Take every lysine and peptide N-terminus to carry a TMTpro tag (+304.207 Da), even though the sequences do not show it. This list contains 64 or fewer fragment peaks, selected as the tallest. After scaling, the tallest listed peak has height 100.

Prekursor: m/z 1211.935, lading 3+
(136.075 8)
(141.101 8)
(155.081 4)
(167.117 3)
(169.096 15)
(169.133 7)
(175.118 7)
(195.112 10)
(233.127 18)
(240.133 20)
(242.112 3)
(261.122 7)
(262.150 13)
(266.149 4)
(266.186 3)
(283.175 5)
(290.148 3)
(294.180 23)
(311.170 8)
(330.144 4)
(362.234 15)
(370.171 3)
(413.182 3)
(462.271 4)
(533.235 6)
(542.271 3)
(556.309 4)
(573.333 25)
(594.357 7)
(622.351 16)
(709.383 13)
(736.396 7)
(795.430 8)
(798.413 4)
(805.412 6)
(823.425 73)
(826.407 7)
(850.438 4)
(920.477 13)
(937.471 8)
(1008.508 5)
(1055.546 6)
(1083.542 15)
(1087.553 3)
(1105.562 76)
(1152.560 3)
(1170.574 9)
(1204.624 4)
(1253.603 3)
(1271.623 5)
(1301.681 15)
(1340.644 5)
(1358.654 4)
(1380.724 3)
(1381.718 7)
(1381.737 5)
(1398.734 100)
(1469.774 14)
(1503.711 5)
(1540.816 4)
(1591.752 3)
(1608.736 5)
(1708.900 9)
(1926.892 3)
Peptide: GPYSNPYSTSYSGPYPAAAPPVPASNYPTISR, very high
Modified residues: only the fixed ones
Elemental formula: C160[13C]7H242N38[15N]2O51
Calculated monoisotopic mass: 3632.7748 Da
Backbone bonds with an ion: 24 of 31
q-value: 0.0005
From protein: Fibulin-5 (Fbln5, Q9WVH9)
Location: 78-109
Species: Mus musculus
Order not shown by the fragments: P2-Y3, Y11-S12, G13-Y15, P16-A17, P28-I30
Annotation:
(136.075 8) <imm Y>
(141.101 8) <int. PA-CO>
(155.081 4) <int. GP>
(167.117 3) <int. PP-CO>
(169.096 15) <int. PA>
(169.133 7) <?>
(175.118 7) <y(1)>
(195.112 10) <int. PP>
(233.127 18) <int. PY-CO>
(240.133 20) <int. PAA>
(242.112 3) <int. SGP>
(261.122 7) <int. PY>
(262.150 13) <y(2)>
(266.149 4) <int. APP>
(266.186 3) <?>
(283.175 5) <?>
(290.148 3) <?>
(294.180 23) <int. PPV>
(311.170 8) <int. PAAA>
(330.144 4) <?>
(362.234 15) <b(1)>
(370.171 3) <int. PASN>
(413.182 3) <?>
(462.271 4) <int. PPVPA>
(533.235 6) <int. PASNY>
(542.271 3) <?>
(556.309 4) <y(5)-NH3>
(573.333 25) <y(5)>
(594.357 7) <a(3)>
(622.351 16) <b(3)>
(709.383 13) <b(4)>
(736.396 7) <y(6)>
(795.430 8) <a(5)>
(798.413 4) <?>
(805.412 6) <b(5)-H2O>
(823.425 73) <b(5)>
(826.407 7) <?>
(850.438 4) <y(7)>
(920.477 13) <b(6)>
(937.471 8) <y(8)>
(1008.508 5) <y(9)>
(1055.546 6) <a(7)>
(1083.542 15) <b(7)>
(1087.553 3) <y(10)-H2O>
(1105.562 76) <y(10)>
(1152.560 3) <b(8)-H2O>
(1170.574 9) <b(8)>
(1204.624 4) <y(11)>
(1253.603 3) <b(9)-H2O>
(1271.623 5) <b(9)>
(1301.681 15) <y(12)>
(1340.644 5) <b(10)-H2O>
(1358.654 4) <b(10)>
(1380.724 3) <y(13)-H2O>
(1381.718 7) <y(13)-NH3>
(1381.737 5) <y(13)-H2O+i>
(1398.734 100) <y(13)>
(1469.774 14) <y(14)>
(1503.711 5) <b(11)-H2O>
(1540.816 4) <y(15)>
(1591.752 3) <?>
(1608.736 5) <b(12)>
(1708.900 9) <y(17)>
(1926.892 3) <?>

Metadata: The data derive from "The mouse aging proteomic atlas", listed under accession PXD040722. The sample was prepared from Mus musculus. Proteins were digested with trypsin. Spectrometer: Orbitrap Fusion Lumos.